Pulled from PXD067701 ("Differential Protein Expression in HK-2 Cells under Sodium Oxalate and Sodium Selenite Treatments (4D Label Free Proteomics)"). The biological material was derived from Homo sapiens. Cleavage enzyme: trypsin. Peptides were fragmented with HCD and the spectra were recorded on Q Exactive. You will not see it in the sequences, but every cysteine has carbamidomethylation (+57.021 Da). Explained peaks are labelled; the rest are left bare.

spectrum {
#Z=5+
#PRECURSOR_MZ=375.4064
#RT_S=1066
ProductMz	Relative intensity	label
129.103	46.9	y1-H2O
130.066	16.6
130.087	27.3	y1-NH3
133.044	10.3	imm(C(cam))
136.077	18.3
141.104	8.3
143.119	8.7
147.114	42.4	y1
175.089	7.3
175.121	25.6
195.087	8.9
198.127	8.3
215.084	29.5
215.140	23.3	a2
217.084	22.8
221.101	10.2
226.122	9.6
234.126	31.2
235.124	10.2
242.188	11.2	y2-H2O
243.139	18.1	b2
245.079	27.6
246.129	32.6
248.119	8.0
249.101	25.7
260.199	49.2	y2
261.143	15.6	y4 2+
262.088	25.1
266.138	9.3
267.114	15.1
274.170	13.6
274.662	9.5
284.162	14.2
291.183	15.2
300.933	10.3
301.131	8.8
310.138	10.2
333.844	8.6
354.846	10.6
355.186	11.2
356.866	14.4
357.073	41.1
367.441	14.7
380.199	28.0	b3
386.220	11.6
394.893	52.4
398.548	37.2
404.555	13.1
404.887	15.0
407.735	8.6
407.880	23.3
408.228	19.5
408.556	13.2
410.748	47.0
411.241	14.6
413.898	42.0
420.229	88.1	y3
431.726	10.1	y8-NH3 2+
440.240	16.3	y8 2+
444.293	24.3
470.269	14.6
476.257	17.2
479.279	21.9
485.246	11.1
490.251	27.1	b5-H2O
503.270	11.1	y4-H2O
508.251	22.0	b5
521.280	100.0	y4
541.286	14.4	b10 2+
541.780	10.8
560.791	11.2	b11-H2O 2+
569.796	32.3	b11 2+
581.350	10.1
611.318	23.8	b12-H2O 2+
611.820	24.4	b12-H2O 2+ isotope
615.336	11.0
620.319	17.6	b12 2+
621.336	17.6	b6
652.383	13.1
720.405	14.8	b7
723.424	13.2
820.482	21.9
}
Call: IEHGALVHHSGTITCLK
Est. probability: 99%
Modifications: only the fixed ones; Calculated monoisotopic mass: 1871.9676 Da; Matched intensity: 41%; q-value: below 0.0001; Protein: p21-activated protein kinase-interacting protein 1 (PAK1IP1, Q9NWT1); Observed mass: 1871.996 Da